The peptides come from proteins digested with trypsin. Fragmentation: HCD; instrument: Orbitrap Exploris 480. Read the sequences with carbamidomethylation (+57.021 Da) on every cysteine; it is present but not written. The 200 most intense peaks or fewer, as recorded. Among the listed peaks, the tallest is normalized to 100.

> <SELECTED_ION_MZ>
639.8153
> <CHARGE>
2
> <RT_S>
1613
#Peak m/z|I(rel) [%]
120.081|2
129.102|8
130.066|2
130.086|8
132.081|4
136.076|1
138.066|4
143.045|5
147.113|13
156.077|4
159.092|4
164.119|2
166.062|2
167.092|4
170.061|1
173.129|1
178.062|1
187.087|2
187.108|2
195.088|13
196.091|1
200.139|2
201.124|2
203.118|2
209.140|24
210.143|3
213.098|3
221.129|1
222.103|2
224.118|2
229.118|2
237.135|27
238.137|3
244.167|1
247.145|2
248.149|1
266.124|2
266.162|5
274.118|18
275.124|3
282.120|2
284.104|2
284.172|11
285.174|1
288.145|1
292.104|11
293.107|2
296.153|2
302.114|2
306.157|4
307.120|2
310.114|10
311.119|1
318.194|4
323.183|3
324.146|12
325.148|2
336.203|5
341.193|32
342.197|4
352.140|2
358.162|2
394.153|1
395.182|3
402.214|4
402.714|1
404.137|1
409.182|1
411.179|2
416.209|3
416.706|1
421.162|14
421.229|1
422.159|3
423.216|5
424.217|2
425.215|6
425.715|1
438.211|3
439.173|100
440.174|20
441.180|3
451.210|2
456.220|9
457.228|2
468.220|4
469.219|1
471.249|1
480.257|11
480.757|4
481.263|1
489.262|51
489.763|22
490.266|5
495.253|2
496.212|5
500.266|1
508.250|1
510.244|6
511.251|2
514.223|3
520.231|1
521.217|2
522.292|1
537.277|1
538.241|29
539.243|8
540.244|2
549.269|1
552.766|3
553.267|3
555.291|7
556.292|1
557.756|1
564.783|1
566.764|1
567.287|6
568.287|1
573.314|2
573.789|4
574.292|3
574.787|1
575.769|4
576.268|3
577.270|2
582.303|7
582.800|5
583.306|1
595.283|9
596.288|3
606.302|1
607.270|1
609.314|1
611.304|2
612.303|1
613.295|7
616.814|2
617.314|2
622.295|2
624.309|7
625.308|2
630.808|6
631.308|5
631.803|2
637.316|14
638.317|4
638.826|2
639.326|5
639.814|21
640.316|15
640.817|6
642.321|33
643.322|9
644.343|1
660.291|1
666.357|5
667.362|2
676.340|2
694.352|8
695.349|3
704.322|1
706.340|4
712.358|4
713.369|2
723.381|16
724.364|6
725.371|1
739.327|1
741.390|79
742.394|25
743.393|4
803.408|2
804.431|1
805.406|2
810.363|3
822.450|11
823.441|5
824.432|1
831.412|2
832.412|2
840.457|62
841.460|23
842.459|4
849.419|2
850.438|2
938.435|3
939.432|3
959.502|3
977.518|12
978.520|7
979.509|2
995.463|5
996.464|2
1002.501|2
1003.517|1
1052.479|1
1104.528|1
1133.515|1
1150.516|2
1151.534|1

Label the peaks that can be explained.
147.113 (y1+), 284.172 (y2+), 341.193 (y3+), 456.220 (y4+), 555.291 (y5+), 642.321 (y6+), 741.390 (y7+), 840.457 (y8+), 977.518 (y9+), 489.262 (y9++), 582.303 (y10++), 302.114 (b2+), 439.173 (b3+), 538.241 (b4+), 637.316 (b5+), 938.435 (b8+), 995.463 (b9+), 566.764 (b10++), 129.102 (y1-H2O+), 130.086 (y1-NH3+), 266.162 (y2-H2O+), 323.183 (y3-H2O+), 438.211 (y4-H2O+), 537.277 (y5-H2O+), 624.309 (y6-H2O+), 723.381 (y7-H2O+), 724.364 (y7-NH3+), 822.450 (y8-H2O+), 959.502 (y9-H2O+), 480.257 (y9-H2O++), 573.789 (y10-NH3++), 284.104 (b2-H2O+), 421.162 (b3-H2O+), 520.231 (b4-H2O+), 805.406 (b7-H2O+), 557.756 (b10-H2O++), 274.118 (a2+), 411.179 (a3+), 510.244 (a4+), 609.314 (a5+), 630.808 (precursor-H2O++), 639.814 (precursor++), 167.092 (int GH-CO), 187.108 (int VS), 195.088 (int GH), 209.140 (int HV-CO), 237.135 (int HV), 296.153 (int WH-CO), 310.114 (int DGH), 324.146 (int WH), 336.203 (int HVV), 409.182 (int VDGH), 423.216 (int WHV), 159.092 (imm(W)), 196.091 (int GH 13C), 210.143 (int HV-CO 13C), 238.137 (int HV 13C), 275.124 (a2+ 13C), 285.174 (y2+ 13C), 311.119 (int DGH 13C), 325.148 (int WH 13C), 342.197 (y3+ 13C), 424.217 (int WHV 13C), 440.174 (b3+ 13C), 441.180 (b3+ 13C2), 480.757 (y9-H2O++ 13C), 481.263 (y9-H2O++ 13C2), 489.763 (y9++ 13C), 490.266 (y9++ 13C2), 511.251 (a4+ 13C), 539.243 (b4+ 13C), 540.244 (b4+ 13C2), 556.292 (y5+ 13C), 574.292 (y10-NH3++ 13C), 582.800 (y10++ 13C), 583.306 (y10++ 13C2), 625.308 (y6-H2O+ 13C), 631.308 (precursor-H2O++ 13C), 638.317 (b5+ 13C), 640.316 (precursor++ 13C), 640.817 (precursor++ 13C2), 643.322 (y6+ 13C), 725.371 (y7-NH3+ 13C), 742.394 (y7+ 13C), 743.393 (y7+ 13C2), 841.460 (y8+ 13C), 842.459 (y8+ 13C2), 939.432 (b8+ 13C), 978.520 (y9+ 13C), 996.464 (b9+ 13C)

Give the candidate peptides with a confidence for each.
DWHVVSVDGHK
Match probability: 99%

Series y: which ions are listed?
y1, y2, y3, y4, y5, y6, y7, y8, y9 and y10.